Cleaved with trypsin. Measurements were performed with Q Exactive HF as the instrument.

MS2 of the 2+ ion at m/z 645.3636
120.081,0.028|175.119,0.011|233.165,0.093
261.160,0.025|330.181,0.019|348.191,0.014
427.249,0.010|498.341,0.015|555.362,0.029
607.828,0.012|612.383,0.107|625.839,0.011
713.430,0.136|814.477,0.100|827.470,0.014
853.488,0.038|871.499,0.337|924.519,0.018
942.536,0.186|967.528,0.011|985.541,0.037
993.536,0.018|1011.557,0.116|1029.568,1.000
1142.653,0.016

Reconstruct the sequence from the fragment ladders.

The precursor ion at m/z 645.3636 carries charge 2+, so its neutral mass is 1288.713 Da.

Reading the y ions from the C-terminus, with water plus a proton (19.018) as the start:
y1 175.119: +156.101 = R
y ion 498.341: +323.222 = a stretch that the mass alone does not identify
y ion 555.362: +57.021 = G
y ion 612.383: +57.021 = G
y ion 713.430: +101.047 = T
y ion 814.477: +101.047 = T
y ion 871.499: +57.022 = G
y ion 942.536: +71.037 = A
y ion 1029.568: +87.032 = S
y ion 1142.653: +113.085 = L/I
The last y ion falls 147.07 short of MH+, which corresponds to F

b ions read from the N-terminal end; the starting point is a proton (1.007):
b2 261.160: +260.153 = a gap that may be F + L/I (this step gives no order)
b3 348.191: +87.031 = S

Reading, N- to C-terminus: FLSAGTTGG<gap 323.222>R (unresolved stretches are given as masses). Each L may be isoleucine.

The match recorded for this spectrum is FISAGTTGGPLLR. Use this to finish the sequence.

323.222: PLL, 323.221 by calculation
The whole peptide comes to 1288.714 Da, against 1288.713 measured.

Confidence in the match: very strong
Identified fragments: {"imm F": 120.081, "y1": 175.119, "a2": 233.165, "b2": 261.160, "b3-H2O": 330.181, "b3": 348.191, "y9-H2O++": 427.249, "y4": 498.341, "y5": 555.362, "y6": 612.383, "y7": 713.430, "y8": 814.477, "y9-H2O": 853.488, "y9": 871.499, "y10-H2O": 924.519, "y10": 942.536, "y11-H2O": 1011.557, "y11": 1029.568, "y12": 1142.653}